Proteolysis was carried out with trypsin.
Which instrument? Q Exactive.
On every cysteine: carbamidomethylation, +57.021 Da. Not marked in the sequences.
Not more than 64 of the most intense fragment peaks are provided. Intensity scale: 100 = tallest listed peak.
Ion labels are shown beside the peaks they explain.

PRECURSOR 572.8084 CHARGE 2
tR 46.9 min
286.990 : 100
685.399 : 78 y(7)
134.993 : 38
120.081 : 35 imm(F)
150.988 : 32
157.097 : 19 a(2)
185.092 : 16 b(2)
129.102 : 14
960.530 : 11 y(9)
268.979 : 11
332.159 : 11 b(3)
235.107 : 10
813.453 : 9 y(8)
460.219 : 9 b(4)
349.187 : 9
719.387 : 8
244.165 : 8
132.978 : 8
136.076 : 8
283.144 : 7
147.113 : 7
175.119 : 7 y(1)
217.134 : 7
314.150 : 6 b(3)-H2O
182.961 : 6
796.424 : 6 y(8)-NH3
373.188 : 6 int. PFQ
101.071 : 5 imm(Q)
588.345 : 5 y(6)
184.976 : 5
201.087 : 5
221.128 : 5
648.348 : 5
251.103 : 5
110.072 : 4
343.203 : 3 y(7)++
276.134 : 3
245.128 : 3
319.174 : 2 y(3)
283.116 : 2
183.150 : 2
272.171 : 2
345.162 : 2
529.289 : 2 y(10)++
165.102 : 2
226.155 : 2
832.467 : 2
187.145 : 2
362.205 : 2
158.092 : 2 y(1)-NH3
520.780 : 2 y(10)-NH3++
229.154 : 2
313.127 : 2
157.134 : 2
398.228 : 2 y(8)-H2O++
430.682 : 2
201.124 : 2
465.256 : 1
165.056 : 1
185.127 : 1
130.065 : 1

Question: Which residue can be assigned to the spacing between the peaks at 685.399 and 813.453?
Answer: A gap of 128.054 fits glutamine (Q), residue mass 128.059.

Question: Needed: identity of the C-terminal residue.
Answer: R, arginine.

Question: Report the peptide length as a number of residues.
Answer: 11 residues in total.

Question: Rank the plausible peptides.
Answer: SPFQPGVLGSR 0.99

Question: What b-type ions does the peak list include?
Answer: b2, b3 and b4.

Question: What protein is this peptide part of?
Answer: Uncharacterized protein KIAA1671 (KIAA1671, Q9BY89), residues 1760 to 1770.

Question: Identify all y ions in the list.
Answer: y1, y3, y6, y7, y8, y9 and y10.

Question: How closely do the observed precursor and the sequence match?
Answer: -1.2 ppm, based on a calculated m/z of 572.8091.